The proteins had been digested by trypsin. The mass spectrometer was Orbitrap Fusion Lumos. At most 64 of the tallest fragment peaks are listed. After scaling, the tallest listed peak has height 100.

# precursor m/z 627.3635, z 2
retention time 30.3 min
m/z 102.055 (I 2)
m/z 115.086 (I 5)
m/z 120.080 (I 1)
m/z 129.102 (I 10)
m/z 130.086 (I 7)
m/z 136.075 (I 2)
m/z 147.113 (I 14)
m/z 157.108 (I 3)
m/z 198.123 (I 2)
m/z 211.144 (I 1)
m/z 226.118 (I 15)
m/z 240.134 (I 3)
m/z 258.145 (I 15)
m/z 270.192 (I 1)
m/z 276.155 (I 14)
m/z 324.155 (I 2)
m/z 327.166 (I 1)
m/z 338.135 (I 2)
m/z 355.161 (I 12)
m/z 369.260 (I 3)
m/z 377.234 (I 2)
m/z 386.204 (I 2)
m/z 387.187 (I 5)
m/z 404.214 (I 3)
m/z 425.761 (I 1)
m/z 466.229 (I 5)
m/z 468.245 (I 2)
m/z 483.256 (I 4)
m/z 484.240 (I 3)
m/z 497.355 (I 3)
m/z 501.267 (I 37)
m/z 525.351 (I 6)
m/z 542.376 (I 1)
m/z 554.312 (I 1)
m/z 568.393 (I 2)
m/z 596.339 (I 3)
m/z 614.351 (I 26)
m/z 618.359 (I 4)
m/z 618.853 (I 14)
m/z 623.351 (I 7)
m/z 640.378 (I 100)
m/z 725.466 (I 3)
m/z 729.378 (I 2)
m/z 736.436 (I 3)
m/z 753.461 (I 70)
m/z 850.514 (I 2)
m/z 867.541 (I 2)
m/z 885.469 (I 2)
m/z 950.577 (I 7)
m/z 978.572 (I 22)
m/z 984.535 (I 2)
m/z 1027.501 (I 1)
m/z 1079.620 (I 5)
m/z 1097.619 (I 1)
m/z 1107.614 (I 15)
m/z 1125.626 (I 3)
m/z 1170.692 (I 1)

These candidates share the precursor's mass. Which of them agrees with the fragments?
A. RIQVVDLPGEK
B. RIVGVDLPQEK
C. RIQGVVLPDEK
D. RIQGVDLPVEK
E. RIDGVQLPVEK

Best fit: B
Series b and y, matched ions: 8 for A, 20 for B, 8 for C, 8 for D and 8 for E.

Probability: 99%
Annotation: 147.113 [y(1)+] | 276.155 [y(2)+] | 404.214 [y(3)+] | 501.267 [y(4)+] | 614.351 [y(5)+] | 729.378 [y(6)+] | 885.469 [y(8)+] | 984.535 [y(9)+] | 1097.619 [y(10)+] | 270.192 [b(2)+] | 369.260 [b(3)+] | 525.351 [b(5)+] | 640.378 [b(6)+] | 753.461 [b(7)+] | 377.234 [b(7)++] | 850.514 [b(8)+] | 425.761 [b(8)++] | 978.572 [b(9)+] | 1107.614 [b(10)+] | 554.312 [b(10)++] | 129.102 [y(1)-H2O+] | 130.086 [y(1)-NH3+] | 258.145 [y(2)-H2O+] | 386.204 [y(3)-H2O+] | 387.187 [y(3)-NH3+] | 483.256 [y(4)-H2O+] | 484.240 [y(4)-NH3+] | 596.339 [y(5)-H2O+] | 623.351 [b(6)-NH3+] | 736.436 [b(7)-NH3+] | 497.355 [a(5)+] | 725.466 [a(7)+] | 950.577 [a(9)+] | 1079.620 [a(10)+] | 618.359 [prec-H2O++] | 618.853 [prec-NH3++] | 198.123 [int PQ-CO] | 211.144 [int LP] | 226.118 [int PQ] | 355.161 [int PQE] | 468.245 [int LPQE] | 102.055 [immonium E]